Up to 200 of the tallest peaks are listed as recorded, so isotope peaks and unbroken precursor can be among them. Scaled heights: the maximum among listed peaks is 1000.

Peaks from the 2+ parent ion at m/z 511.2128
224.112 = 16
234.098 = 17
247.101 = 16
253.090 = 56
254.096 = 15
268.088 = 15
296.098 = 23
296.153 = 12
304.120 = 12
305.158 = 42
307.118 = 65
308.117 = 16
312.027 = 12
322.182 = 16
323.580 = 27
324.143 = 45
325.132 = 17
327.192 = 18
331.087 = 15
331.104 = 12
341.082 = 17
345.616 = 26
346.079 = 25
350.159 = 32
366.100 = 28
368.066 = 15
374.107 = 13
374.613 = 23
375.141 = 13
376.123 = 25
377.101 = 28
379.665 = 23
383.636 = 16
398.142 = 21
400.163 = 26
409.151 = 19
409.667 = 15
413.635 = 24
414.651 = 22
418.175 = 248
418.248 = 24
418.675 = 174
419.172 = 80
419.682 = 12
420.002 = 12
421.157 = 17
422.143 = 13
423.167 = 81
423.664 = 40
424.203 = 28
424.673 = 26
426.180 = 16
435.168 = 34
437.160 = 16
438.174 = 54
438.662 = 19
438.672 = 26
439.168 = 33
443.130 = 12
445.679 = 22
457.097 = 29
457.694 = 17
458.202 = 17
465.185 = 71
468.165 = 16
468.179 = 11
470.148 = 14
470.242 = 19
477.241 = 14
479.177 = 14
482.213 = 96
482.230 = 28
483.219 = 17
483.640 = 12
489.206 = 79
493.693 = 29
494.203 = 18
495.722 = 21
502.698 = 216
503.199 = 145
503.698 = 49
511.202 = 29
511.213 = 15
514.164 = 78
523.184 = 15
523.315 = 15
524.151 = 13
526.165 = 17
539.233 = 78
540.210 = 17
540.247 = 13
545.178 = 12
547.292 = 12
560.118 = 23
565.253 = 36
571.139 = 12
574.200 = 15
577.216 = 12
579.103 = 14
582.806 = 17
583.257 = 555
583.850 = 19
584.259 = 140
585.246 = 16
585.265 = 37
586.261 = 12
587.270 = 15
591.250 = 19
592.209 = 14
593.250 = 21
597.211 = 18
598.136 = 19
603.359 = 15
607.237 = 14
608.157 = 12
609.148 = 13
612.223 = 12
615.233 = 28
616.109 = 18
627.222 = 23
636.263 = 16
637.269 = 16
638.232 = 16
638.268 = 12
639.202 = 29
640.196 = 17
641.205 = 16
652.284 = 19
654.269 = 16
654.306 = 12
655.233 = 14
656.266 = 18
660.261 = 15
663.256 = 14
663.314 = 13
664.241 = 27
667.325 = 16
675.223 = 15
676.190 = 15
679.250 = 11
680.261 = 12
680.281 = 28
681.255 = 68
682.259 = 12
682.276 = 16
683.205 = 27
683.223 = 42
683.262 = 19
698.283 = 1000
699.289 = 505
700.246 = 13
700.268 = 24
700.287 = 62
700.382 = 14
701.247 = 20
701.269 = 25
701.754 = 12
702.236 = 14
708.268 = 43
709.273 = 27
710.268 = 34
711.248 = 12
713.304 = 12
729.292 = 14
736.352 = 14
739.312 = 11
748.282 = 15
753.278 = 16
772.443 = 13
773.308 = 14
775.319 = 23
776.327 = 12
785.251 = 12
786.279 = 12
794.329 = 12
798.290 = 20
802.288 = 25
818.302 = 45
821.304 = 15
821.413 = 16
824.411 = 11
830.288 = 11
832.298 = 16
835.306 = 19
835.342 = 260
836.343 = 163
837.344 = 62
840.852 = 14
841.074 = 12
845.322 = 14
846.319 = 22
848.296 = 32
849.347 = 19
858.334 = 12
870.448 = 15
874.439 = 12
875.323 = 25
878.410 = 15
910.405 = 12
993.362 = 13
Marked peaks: 698.28 is y5 | 583.26 is y4 | 699.29 is y5 isotope | 835.34 is y6 | 418.18 is y6²⁺ | 502.70 is p-NH3²⁺ | 418.68 is y6²⁺ isotope | 836.34 is y6 isotope | 503.20 is p-NH3²⁺ isotope | 584.26 is y4 isotope | 482.21 is y3 | 514.16 is internal HDTC[Carbamidomethyl] | 465.19 is y3-NH3 | 681.26 is y5-NH3 | 700.29 is y5 2nd isotope | 837.34 is y6 2nd isotope | 253.09 is internal HD | 503.70 is p-NH3²⁺ 2nd isotope | 324.14 is b2 | 818.30 is y6-NH3 | 305.16 is y2-NH3 | 585.27 is y4 2nd isotope | 565.25 is y4-H2O | 439.17 is b3 | 680.28 is y5-H2O | 409.15 is internal TC[Carbamidomethyl]F | 483.22 is y3 isotope | 421.16 is b3-H2O | 540.21 is b4 | 322.18 is y2 | 409.67 is y6-NH3²⁺ | 511.21 is p²⁺ | 254.10 is internal HD isotope | 700.25 is b5 | 682.26 is y5-NH3 isotope
Sequences that fit:
* WHDTC[Carbamidomethyl]FR - 98%
Precursor error: -12.3 ppm
Bond coverage: 5 of 6
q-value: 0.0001
Stretches of unproven order: F6-R7

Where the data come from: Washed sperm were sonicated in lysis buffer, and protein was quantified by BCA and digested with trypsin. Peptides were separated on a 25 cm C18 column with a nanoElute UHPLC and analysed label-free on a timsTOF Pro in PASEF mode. Sample conditions: organism: Macaca fascicularis; material: sperm. The protease here was trypsin. Spectra from timsTOF Pro.